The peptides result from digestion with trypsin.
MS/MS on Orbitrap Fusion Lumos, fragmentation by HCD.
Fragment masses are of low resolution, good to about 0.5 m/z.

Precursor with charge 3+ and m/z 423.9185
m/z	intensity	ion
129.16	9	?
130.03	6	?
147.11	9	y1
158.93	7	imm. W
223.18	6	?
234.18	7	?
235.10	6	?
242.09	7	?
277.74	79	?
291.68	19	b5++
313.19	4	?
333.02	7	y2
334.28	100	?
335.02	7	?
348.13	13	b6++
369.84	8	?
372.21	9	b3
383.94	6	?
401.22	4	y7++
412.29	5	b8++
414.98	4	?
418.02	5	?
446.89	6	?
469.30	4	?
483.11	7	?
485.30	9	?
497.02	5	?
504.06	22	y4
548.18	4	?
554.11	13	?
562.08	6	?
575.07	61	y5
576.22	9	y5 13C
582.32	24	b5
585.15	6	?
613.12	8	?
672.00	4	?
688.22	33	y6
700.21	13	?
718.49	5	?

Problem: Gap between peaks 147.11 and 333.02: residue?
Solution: The match is tryptophan (W): gap 185.91, residue mass 186.08.

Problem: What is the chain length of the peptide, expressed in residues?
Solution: It contains 11 residues.

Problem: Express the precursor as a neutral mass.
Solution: The neutral mass is 1268.734 Da, from (m/z − 1.00728) × 3.

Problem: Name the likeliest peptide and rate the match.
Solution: SRKPIIAGNWK
Confidence in the match: 99%

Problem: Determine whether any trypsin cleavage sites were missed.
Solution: The number of missed sites is 1: after R2.